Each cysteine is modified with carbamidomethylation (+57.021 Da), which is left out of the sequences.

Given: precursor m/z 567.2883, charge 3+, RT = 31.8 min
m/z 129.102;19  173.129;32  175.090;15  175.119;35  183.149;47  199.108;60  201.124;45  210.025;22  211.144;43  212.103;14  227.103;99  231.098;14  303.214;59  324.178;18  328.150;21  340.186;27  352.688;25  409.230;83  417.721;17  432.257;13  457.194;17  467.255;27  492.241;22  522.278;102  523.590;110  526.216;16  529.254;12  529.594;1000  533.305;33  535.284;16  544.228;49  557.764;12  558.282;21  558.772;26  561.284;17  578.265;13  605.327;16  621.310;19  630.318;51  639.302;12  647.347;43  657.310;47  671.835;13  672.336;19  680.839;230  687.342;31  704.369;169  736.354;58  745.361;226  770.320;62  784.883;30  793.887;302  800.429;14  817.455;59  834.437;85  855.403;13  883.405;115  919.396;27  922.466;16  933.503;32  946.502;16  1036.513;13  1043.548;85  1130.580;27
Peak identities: {"y(1)": 175.119, "y(2)": 303.214, "y(3)": 432.257, "y(4)": 533.305, "y(5)": 647.347, "y(5)^2": 324.178, "y(6)": 704.369, "y(6)^2": 352.688, "y(7)": 817.455, "y(7)^2": 409.230, "y(8)": 946.502, "y(9)": 1043.548, "y(9)^2": 522.278, "y(10)": 1130.580, "y(11)^2": 630.318, "y(12)^2": 680.839, "y(13)^2": 745.361, "y(14)^2": 793.887, "y(14)^3": 529.594, "b(2)": 211.144, "b(3)": 340.186, "b(6)": 657.310, "b(8)": 883.405, "y(6)-17": 687.342, "y(7)-17": 800.429, "y(11)-18^2": 621.310, "y(12)-18^2": 671.835, "y(14)-18^2": 784.883, "b(6)-18": 639.302, "b(7)-18": 736.354, "a(2)": 183.149, "prec-18^3": 561.284, "internal PE-28": 199.108, "internal PE": 227.103, "internal ET": 231.098, "internal PET": 328.150, "internal PETE": 457.194, "internal PETES": 544.228, "y(12)-18^2 isotope": 672.336}
Match: IPETESPELGNTEKR
Confidence in the match: 99%
Explained intensity: 83% | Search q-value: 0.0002 | Observed mass: 1698.843 Da
Another precursor seems to contribute: PNGM[Oxidation]LIDTTR (2+), giving b(2) 212.103, y(4) 492.241, y(5) 605.327, y(8) 922.466, y(9) 1036.513

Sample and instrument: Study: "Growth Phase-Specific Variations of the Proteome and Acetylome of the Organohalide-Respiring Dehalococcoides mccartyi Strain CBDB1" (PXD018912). Taxonomy: Dehalococcoides mccartyi CBDB1. The sample: strain: CBDB1; material: cells; medium: carbonate-buffered synthetic medium with acetate, hydrogen and 1,2,3-trichlorobenzene. Digestion enzyme: trypsin.